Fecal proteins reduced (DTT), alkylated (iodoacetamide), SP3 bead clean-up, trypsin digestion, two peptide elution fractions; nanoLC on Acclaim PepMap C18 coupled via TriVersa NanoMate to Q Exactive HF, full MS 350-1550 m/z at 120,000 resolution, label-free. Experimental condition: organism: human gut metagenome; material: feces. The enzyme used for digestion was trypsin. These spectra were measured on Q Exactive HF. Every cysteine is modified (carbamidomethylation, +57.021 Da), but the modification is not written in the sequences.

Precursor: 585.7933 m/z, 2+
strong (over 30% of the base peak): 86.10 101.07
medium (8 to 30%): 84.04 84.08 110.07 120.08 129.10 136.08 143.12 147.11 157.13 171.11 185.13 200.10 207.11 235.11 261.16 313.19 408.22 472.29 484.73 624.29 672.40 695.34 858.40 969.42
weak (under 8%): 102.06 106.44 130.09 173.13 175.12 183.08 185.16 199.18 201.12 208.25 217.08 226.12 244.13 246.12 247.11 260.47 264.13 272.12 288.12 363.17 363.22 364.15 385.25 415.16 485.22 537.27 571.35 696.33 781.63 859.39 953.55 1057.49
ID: IAQYASEFNK
Probability correct: 99%
Formula: C53H79N13O17
Fragment assignments: y1 at 147.11 | y2 at 261.16 | y3 at 408.22 | y4 at 537.27 | y5 at 624.29 | y6 at 695.34 | y7 at 858.40 | y9 at 1057.49 | b2 at 185.13 | b3 at 313.19 | y1-H2O at 129.10 | y1-NH3 at 130.09 | y2-NH3 at 244.13 | y8-NH3 at 969.42 | y8-H2O²⁺ at 484.73 | y8-NH3²⁺ at 485.22 | a2 at 157.13 | int. AQ at 200.10 | int. YA-CO at 207.11 | int. SE at 217.08 | int. YA at 235.11 | int. ASE at 288.12 | int. AQY at 363.17 | int. SEF at 364.15 | imm. E-H2O at 84.04 | imm. K-NH3 at 84.08 | imm. L/I at 86.10 | imm. Q at 101.07 | imm. E at 102.06 | imm. F at 120.08 | imm. Y at 136.08